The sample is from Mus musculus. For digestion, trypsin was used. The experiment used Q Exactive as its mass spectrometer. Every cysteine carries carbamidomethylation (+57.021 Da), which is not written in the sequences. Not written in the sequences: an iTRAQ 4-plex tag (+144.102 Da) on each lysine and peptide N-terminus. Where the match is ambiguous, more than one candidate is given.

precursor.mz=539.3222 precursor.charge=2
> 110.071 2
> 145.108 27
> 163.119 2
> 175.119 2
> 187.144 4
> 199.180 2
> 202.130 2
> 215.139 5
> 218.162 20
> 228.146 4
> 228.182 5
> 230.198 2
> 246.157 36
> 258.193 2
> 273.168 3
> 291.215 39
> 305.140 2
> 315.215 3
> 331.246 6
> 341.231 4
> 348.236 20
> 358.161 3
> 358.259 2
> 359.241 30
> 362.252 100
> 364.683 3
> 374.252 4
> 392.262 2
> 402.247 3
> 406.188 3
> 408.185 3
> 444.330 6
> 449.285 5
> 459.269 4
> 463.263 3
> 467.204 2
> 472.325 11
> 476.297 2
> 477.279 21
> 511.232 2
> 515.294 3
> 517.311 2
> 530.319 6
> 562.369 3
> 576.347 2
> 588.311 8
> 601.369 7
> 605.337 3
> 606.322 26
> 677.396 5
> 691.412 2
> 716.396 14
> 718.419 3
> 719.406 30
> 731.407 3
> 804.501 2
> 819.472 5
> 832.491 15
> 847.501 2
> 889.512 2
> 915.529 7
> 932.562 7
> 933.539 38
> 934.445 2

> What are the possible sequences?
- TIIEDAK	high, 99%

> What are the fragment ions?
291.215 = y_1, 362.252 = y_2, 477.279 = y_3, 606.322 = y_4, 719.406 = y_5, 832.491 = y_6, 246.157 = b_1, 359.241 = b_2, 472.325 = b_3, 601.369 = b_4, 716.396 = b_5, 459.269 = y_3-H2O, 588.311 = y_4-H2O, 341.231 = b_2-H2O, 218.162 = a_1, 331.246 = a_2, 444.330 = a_3, 530.319 = precursor-H2O++, 358.161 = int. IED, 145.108 = whole tag

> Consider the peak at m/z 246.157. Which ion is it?
At m/z 246.157 the ion is b_1, which denotes the first residue (T), charge 1+.